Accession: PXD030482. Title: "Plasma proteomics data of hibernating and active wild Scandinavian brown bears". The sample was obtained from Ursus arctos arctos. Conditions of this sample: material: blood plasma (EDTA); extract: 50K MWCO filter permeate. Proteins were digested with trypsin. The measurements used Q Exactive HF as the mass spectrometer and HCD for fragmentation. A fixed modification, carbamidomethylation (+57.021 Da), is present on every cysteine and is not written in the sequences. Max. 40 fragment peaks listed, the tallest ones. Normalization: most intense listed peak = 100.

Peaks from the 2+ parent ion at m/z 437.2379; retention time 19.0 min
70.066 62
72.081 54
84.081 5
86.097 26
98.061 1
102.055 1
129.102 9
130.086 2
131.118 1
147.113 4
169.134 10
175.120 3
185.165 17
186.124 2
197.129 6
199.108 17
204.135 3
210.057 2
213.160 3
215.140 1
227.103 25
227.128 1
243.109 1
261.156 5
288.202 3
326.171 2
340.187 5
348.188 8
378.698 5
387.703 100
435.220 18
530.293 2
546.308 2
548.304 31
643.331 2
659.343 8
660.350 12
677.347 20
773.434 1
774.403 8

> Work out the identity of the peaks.
* 147.113 = y1
* 204.135 = y2
* 261.156 = y3
* 348.188 = y4
* 435.220 = y5
* 548.304 = y6
* 677.347 = y7
* 774.403 = y8
* 387.703 = y8++
* 197.129 = b2
* 326.171 = b3
* 129.102 = y1-H2O
* 130.086 = y1-NH3
* 186.124 = y2-H2O
* 530.293 = y6-H2O
* 659.343 = y7-H2O
* 378.698 = y8-H2O++
* 169.134 = a2
* 199.108 = int PE-CO
* 227.103 = int PE
* 340.187 = int PEL
* 70.066 = imm. P
* 72.081 = imm. V
* 84.081 = imm. K-NH3
* 86.097 = imm. L/I
* 102.055 = imm. E

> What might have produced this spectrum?
- VPELSSGGK [secure, 99%]

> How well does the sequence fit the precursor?
The mass error is +1.0 ppm, as the calculated m/z is 437.2374.

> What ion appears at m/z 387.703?
For m/z 387.703, the assignment is y8++: the last 8 residues (PELSSGGK), charge 2+.

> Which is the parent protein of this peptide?
Fibrinogen alpha chain (A0A452RFM8, Ursus americanus), residues 755 to 763; the same sequence is also encoded elsewhere (other genes: 2).